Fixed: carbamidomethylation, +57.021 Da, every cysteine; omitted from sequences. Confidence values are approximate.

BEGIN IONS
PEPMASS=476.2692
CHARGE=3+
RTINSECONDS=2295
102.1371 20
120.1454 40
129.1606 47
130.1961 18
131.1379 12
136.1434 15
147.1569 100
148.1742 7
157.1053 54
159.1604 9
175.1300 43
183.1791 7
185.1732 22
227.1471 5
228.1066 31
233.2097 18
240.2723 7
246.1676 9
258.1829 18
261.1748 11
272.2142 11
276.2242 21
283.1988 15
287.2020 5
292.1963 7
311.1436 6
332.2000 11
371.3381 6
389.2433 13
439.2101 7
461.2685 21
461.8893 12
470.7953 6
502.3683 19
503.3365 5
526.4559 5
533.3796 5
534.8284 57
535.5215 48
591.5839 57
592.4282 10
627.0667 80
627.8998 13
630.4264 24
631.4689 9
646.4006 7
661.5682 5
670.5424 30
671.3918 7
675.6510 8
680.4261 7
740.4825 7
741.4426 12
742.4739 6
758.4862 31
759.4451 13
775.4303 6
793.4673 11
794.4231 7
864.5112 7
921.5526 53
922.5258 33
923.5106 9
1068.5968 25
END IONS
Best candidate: SSALFYQKLIEK 90%
Molecular formula: C67H107N15O19
Precursor mass error: -0.7 ppm
Intensity explained: 10%
Bond coverage: 4 of 11
Neutral mass: 1425.786 Da
Residues the ladder does not order: S1-F5, K8-L9, I10-K12
Ions assigned: 921.55 -> y7 | 758.49 -> y6 | 630.43 -> y5 | 389.24 -> y3 | 740.48 -> y6-H2O

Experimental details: The sample: run type: standard. The peptide ions were fragmented by HCD. These are synthetic peptides, not a digest.